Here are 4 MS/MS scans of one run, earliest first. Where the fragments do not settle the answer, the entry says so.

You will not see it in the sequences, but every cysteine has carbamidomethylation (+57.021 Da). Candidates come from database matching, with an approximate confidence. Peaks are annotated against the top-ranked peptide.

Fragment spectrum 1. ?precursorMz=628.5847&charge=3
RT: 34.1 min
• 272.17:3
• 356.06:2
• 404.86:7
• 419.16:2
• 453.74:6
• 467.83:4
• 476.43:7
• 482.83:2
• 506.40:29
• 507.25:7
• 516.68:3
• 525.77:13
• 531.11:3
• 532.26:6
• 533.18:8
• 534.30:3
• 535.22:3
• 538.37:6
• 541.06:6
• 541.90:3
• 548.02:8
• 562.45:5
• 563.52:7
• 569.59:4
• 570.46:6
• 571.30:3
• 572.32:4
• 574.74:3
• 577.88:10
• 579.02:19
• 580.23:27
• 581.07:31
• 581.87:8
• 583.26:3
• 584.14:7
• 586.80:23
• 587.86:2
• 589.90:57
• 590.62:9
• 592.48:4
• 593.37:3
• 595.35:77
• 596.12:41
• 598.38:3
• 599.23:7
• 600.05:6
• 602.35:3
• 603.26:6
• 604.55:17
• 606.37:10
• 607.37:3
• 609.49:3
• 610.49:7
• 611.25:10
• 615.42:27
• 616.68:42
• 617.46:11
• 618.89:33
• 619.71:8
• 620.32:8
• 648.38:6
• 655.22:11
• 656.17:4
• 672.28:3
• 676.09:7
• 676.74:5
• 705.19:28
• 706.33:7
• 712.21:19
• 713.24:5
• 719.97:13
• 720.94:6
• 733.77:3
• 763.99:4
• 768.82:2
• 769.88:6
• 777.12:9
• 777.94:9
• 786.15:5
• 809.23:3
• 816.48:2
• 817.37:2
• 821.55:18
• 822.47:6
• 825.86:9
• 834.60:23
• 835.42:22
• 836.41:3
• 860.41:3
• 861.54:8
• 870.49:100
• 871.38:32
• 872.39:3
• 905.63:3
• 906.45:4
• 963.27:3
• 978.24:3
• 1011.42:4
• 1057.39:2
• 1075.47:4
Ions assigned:
589.90,b11++
618.89,b12++
705.19,y8 or b14++
615.42,y14++
586.80,y13++
712.21,b6
525.77,b10++
655.22,b5
606.37,y14-H2O++
577.88,y13-H2O++
825.86,b17++
777.12,b17-H3PO4++
533.18,y6
648.38,y7
713.24,b6 isotope
906.45,b8
656.17,b5 isotope
1075.47,y12
809.23,b7
534.30,y6 isotope
272.17,b2
963.27,b9
419.16,y4
Suggested sequence: RDS[Phospho]SEGPPGSEGDGGGQSK (confidence 65%) or RDSS[Phospho]EGPPGSEGDGGGQSK (confidence 35%)
Same sequence; the site is what is uncertain.

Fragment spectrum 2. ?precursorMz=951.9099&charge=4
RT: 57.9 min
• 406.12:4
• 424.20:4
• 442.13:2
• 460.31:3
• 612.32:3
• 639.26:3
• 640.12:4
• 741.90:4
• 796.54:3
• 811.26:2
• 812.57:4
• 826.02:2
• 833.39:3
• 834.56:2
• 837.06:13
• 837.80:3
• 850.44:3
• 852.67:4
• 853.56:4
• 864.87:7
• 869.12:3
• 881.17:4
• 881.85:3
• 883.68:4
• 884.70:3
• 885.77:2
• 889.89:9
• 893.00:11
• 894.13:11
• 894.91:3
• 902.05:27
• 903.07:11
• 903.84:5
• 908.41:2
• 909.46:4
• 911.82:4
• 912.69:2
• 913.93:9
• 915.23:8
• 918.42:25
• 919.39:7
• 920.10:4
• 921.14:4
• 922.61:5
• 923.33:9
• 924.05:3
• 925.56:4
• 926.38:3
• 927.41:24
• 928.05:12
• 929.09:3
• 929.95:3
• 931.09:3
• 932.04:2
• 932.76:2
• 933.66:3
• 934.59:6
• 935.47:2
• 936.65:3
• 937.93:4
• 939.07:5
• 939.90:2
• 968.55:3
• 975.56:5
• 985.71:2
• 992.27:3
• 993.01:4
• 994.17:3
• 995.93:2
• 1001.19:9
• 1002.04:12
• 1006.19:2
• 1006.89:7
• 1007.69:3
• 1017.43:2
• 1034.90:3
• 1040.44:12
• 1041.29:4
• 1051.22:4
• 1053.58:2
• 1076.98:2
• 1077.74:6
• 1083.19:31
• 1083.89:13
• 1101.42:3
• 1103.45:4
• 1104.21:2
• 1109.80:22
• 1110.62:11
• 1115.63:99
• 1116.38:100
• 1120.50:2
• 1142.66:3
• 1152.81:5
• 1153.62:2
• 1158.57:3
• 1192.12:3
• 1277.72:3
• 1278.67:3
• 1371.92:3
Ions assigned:
1115.63,y31+++
1083.19,y30+++ or y31-H3PO4+++
902.05,b16++
918.42,y18++
927.41,precursor-H3PO4++++
1040.44,y29+++
893.00,b16-H2O++
889.89,y25-H2O+++
460.31,b4
1277.72,y12
Suggested sequence: ETTQPETCDGHGCETVS[Phospho]PSNSATPVSLGVQSPEHK as its M+1 isotope (confidence 80%) or ETTQPETCDGHGCETVSPS[Phospho]NSATPVSLGVQSPEHK as its M+1 isotope (confidence 5%)
Same sequence; the site is what is uncertain.

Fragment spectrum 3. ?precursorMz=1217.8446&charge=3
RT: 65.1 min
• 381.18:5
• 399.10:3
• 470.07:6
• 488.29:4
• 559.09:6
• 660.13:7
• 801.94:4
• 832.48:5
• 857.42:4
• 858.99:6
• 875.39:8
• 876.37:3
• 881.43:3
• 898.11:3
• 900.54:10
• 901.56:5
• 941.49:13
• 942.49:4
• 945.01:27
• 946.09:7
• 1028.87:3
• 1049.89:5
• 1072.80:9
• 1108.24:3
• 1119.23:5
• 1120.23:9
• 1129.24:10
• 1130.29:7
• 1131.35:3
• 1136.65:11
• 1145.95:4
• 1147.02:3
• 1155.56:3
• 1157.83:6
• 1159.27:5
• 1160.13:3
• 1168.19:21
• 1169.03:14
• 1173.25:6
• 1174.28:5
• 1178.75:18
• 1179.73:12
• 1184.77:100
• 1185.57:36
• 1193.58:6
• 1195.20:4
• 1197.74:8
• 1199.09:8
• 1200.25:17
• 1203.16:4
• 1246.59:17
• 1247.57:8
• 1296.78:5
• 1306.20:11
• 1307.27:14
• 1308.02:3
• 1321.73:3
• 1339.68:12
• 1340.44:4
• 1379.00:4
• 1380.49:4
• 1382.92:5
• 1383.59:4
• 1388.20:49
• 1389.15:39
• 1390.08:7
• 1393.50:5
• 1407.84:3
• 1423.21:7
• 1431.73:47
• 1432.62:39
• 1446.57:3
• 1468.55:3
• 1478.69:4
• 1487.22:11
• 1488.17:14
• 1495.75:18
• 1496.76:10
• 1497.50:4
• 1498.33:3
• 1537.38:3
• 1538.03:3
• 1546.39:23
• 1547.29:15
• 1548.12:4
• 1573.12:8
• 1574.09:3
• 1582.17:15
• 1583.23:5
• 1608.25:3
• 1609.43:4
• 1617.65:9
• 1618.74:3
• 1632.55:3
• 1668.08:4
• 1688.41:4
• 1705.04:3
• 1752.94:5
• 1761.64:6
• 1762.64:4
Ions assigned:
1184.77,precursor-H3PO4+++
1431.73,b32++
945.01,b20++
1178.75,y28-H3PO4++
941.49,y10
1306.20,b30-H3PO4++
1129.24,b24++
1072.80,b23++
1120.23,b24-H2O++
1393.50,y16
832.48,y20-H3PO4++
942.49,y10 isotope
881.43,y20++
1446.57,b16-H3PO4
Suggested sequence: AESSAATQS[Phospho]PSVSSSSSGAEPSALGGGGGS[Phospho]PGACPALGAK as its M+2 isotope (confidence 20%) or AESSAATQ[Deamidated]SPSVSSSS[Phospho]SGAEPSALGGGGGS[Phospho]PGACPALGAK as its M+1 isotope (confidence 15%) or AESSAAT[Phospho]QSPSVSSSSSGAEPSALGGGGGS[Phospho]PGACPALGAK as its M+2 isotope (confidence 5%) or AESS[Phospho]AATQSPSVSSSSSGAEPSALGGGGGS[Phospho]PGACPALGAK as its M+2 isotope (confidence 5%)

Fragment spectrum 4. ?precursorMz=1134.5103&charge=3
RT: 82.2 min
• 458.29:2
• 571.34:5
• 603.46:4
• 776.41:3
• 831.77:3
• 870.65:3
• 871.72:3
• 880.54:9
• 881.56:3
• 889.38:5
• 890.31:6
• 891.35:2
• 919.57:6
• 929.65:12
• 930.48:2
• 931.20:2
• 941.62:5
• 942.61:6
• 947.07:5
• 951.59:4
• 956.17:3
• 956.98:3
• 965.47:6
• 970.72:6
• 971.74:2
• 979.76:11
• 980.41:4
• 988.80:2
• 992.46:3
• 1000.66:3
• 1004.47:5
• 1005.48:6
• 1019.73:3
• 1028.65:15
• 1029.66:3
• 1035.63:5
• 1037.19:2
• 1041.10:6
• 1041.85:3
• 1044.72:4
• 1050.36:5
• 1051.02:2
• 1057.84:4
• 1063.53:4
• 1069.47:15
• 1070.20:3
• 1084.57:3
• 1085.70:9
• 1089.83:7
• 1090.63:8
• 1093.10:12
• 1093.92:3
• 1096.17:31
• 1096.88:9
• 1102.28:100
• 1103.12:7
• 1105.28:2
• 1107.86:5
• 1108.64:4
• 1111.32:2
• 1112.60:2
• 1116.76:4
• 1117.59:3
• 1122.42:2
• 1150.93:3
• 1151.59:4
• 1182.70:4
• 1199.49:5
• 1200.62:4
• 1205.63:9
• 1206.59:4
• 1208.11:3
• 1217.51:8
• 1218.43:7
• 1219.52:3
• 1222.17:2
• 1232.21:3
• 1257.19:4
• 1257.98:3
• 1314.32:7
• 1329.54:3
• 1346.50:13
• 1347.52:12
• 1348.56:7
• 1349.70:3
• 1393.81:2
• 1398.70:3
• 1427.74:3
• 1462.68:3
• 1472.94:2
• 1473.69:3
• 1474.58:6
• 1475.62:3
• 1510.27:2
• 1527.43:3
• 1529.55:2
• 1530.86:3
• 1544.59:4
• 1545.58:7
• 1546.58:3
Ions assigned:
1102.28,precursor-H3PO4+++
1028.65,y19++
1346.50,b13
1093.10,y20++
1347.52,b13 isotope
929.65,y17++
979.76,y19-H3PO4++ or y18++
1205.63,y11
880.54,y17-H3PO4++
1217.51,b12
1218.43,b12 isotope
889.38,b8
1004.47,b9
941.62,y9
571.34,y5
1544.59,b15
1206.59,y11 isotope
776.41,b7
458.29,y4
Suggested sequence: RDTSSNDIN[Deamidated]GGVEPTPST[Phospho]VSTPS[Phospho]PSADLLGLR (confidence 90%)

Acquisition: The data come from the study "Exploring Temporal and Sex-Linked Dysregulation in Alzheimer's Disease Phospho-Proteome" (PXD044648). This one is from Mus musculus. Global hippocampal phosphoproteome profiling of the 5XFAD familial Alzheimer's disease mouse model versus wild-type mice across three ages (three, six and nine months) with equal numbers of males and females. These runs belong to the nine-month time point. Experimental condition: material: hippocampus; time: 9 months of age; extract: TiO2-enriched phosphopeptides. Proteolysis: trypsin. Acquired on LTQ Orbitrap Elite with CID. Fragments were measured at unit resolution, so match them within 0.5 m/z.